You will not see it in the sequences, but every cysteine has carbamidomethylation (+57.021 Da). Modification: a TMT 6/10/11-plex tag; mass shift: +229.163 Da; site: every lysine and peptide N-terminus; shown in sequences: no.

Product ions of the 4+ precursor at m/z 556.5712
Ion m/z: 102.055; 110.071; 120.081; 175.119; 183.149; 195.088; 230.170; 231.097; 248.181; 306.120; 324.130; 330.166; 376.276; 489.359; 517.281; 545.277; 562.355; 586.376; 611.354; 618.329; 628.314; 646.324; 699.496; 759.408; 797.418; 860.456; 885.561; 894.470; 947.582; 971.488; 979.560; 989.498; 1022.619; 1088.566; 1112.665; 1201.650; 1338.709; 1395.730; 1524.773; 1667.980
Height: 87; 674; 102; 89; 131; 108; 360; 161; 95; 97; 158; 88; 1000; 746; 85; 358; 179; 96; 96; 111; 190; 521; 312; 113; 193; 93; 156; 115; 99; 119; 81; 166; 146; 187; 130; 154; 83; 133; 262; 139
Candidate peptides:
* EGETITEVIHGEPIIK, probability 0.99
Formula: C94[13C]8H169N21[15N]2O31
Monoisotopic mass: 2222.2564 Da
Share of listed intensity explained: 81%
Cleavages seen: 12 of 15
Protein: Periostin (POSTN, Q15063)
Location: 716-731
Taxon: Homo sapiens
Measured neutral mass: 2222.256 Da
Order taken from the database: E1-E3, P13-I14
Peak assignments: y1+ (376.276), y2+ (489.359), y4+ (699.496), y6+ (885.561), y7+ (1022.619), b3+ (545.277), b4+ (646.324), b5+ (759.408), b6+ (860.456), b7+ (989.498), b8+ (1088.566), b9+ (1201.650), b10+ (1338.709), b11+ (1395.730), b12+ (1524.773), b4-H2O+ (628.314), b7-H2O+ (971.488), a3+ (517.281), a4+ (618.329), internal HG (195.088), internal ET (231.097), internal HGE-H2O (306.120), internal HGE (324.130), internal TEV (330.166), Imm-E (102.055), Imm-H (110.071), cleaved tag (230.170)

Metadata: Organism: Homo sapiens. Recorded for this sample: material: esophageal biopsy; multiplexed: Barrett's esophagus, paired adjacent normal and non-Barrett's control biopsies. Digestion of the proteins employed trypsin. The instrument was Q Exactive HF-X. Note that fragments of known charge are reported as if singly charged.